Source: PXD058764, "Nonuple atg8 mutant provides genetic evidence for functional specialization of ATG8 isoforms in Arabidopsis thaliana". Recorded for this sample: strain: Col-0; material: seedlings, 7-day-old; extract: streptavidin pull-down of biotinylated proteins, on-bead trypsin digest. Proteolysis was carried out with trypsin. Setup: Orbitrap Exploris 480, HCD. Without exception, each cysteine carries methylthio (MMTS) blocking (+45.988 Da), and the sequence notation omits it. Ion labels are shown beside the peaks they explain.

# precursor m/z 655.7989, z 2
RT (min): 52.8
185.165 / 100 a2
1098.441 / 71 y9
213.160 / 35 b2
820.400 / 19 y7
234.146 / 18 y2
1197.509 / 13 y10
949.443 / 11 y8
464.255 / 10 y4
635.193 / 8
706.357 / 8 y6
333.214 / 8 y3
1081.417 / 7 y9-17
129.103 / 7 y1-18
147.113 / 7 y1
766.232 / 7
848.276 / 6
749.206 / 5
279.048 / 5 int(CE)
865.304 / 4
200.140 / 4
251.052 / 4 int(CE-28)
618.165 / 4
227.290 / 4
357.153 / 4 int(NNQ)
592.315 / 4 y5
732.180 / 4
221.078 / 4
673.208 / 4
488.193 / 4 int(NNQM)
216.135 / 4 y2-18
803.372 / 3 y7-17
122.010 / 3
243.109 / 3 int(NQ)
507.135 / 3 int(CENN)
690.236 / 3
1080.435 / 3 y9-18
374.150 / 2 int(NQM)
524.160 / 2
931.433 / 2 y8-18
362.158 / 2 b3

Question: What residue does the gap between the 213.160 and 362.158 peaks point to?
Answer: The two peaks differ by 148.998; this matches cysteine (C) with methylthio (MMTS) blocking, residue mass 148.997.

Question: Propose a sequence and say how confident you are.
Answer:
- IVCENNQMVSK | 99%

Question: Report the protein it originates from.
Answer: Uncharacterized protein F17J6.9 (F17J6.9, Q9C6Q0), residues 489 to 499 (shared; other genes: 4).

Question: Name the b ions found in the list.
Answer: b2 and b3.

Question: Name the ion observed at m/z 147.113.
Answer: At m/z 147.113 the ion is y1, which denotes the last residue (K), charge 1+.